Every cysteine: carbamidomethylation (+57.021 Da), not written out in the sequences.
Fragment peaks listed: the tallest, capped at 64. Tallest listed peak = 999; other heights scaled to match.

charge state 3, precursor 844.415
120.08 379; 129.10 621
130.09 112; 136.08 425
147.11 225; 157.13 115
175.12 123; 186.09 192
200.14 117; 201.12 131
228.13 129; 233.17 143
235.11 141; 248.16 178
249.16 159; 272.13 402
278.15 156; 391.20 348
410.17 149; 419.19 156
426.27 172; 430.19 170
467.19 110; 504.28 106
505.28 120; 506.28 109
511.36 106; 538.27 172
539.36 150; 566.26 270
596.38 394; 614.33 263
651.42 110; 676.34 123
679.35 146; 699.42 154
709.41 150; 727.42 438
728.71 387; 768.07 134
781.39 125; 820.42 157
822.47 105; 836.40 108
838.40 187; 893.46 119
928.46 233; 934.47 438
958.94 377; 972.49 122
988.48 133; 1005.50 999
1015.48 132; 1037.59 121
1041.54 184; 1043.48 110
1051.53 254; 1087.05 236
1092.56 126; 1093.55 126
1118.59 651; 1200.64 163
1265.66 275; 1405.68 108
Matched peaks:
129.10: y1-H2O
136.08: imm. Y
120.08: imm. F
1051.53: y19^2
1087.05: y20^2
147.11: y1
838.40: p-H2O^3
248.16: y2
430.19: b4
1200.64: y10
235.11: b5-H2O^2
972.49: y17^2
1037.59: y9
130.09: y1-NH3
1043.48: b19^2
Peptide matches:
* DDKAGTGIDSFSHYYTVIDVVTK (confidence 0.90)
Calculated mass: 2530.2227 Da
Intensity explained: 25%
Bond coverage: 8 of 22
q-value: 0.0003
Measured neutral mass: 2530.223 Da
Residues whose order the peaks leave open: D1-K3, G5-T6, G7-H13, Y15-D19

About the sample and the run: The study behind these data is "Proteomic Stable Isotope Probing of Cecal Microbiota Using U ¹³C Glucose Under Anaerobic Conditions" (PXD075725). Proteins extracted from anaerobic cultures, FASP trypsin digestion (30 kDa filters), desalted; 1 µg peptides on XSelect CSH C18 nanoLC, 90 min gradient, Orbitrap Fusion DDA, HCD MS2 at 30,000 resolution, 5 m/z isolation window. Recorded for this sample: organism: mouse cecal microbiota; treatment: 100% U-13C glucose labelling; medium: deoxygenated M9 medium with 0.3 g/L sodium thioglycolate; setting: anaerobic incubation. The protein sample was treated with trypsin for digestion. For these measurements the instrument was Orbitrap Fusion Lumos and fragmentation was done by HCD.